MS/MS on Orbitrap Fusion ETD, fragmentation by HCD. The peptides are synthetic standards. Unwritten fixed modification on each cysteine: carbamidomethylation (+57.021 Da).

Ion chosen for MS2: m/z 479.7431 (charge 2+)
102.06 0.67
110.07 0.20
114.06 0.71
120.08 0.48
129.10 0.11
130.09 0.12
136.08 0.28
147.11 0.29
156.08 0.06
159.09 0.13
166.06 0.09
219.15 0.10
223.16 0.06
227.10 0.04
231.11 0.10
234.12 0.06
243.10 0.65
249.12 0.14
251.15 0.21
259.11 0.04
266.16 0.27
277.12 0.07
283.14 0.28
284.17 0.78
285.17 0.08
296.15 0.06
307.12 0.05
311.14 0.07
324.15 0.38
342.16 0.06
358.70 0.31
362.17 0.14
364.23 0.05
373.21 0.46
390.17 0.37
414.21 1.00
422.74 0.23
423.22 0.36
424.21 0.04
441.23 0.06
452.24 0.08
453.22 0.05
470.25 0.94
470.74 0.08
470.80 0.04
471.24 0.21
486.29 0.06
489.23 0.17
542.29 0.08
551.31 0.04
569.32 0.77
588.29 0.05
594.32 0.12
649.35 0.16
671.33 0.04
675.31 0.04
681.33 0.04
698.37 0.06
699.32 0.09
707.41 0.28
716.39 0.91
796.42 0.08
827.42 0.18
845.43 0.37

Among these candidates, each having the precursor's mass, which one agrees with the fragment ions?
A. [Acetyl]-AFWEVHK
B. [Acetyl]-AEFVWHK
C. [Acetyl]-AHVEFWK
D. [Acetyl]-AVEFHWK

Selected: B, [Acetyl]-AEFVWHK. The counts of b and y ions that match are 7 for A, 13 for B, 4 for C and 6 for D.

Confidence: highly likely
Fragment matches:
414.21,y6-H2O++
470.25,y3
716.39,y5
284.17,y2
569.32,y4
114.06,b1
102.06,imm E
243.10,b2
120.08,imm F
324.15,WH internal
845.43,y6
390.17,b3
423.22,y6++
358.70,y5++
147.11,y1
266.16,y2-H2O
110.07,imm H
827.42,y6-H2O
489.23,b4
362.17,a3
249.12,EF-CO internal
159.09,imm W
130.09,y1-NH3
129.10,y1-H2O
452.24,y3-H2O
470.74,p-H2O++
277.12,EF internal
296.15,WH-CO internal
453.22,y3-NH3
259.11,EF-H2O internal
551.31,y4-H2O
675.31,b5